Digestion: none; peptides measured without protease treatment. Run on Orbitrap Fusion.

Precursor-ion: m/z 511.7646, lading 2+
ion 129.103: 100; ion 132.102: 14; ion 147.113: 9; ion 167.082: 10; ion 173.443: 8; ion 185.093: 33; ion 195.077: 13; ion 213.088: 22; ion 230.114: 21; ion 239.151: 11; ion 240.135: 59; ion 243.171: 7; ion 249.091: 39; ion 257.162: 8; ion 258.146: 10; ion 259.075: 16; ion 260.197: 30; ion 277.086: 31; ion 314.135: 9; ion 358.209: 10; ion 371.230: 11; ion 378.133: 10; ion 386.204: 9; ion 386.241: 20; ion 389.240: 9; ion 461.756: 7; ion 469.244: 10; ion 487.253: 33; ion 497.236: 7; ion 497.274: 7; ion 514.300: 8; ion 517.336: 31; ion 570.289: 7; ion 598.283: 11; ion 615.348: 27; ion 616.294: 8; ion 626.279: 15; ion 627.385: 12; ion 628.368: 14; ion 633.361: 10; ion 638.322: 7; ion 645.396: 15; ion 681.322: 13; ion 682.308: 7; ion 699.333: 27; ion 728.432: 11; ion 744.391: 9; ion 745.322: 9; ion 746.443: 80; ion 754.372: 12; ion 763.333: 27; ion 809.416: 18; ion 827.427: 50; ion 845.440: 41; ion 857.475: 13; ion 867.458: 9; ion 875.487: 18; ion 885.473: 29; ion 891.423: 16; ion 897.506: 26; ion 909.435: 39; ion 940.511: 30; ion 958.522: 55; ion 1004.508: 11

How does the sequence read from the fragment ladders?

Neutral mass 1021.515 Da (precursor m/z 511.7646, 2+).

For the y series, read from the C-terminus and start from water plus a proton (19.018):
y1 132.102: +113.084 = L/I
y2 260.197: +128.095 = K
y3 389.240: +129.043 = E
y4 517.336: +128.096 = K
y5 645.396: +128.060 = Q
y6 746.443: +101.047 = T
y7 875.487: +129.044 = E
Difference between MH+ and the last y ion: 147.03 = M(+15.99)

The b series goes from the N-terminus, and its starting value is a proton (1.007):
b2 277.086: +276.079 = a gap that fits E + M(+15.99) (order open)
b3 378.133: +101.047 = T
b? 763.333: +385.200 = an unresolved gap
b? 891.423: +128.090 = K
From the final b ion to the full peptide (MH+, water subtracted): 113.09 = L/I

It matches M[Oxidation]ETQKEKI, which is 1021.511 Da by calculation. These steps cannot tell L from I.

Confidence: 99%
Ion assignments: 132.10 = y(1); 260.20 = y(2); 389.24 = y(3); 517.34 = y(4); 645.40 = y(5); 746.44 = y(6); 875.49 = y(7); 277.09 = b(2); 378.13 = b(3); 763.33 = b(6); 891.42 = b(7); 243.17 = y(2)-NH3; 371.23 = y(3)-H2O; 627.39 = y(5)-H2O; 628.37 = y(5)-NH3; 728.43 = y(6)-H2O; 857.48 = y(7)-H2O; 213.09 = b(2)-CH4SO; 259.08 = b(2)-H2O; 314.14 = b(3)-CH4SO; 570.29 = b(5)-CH4SO; 699.33 = b(6)-CH4SO; 745.32 = b(6)-H2O; 827.43 = b(7)-CH4SO; 249.09 = a(2); 358.21 = int TQK; 386.20 = int QKE; 386.24 = int KEK; 487.25 = int ETQK; 514.30 = int QKEK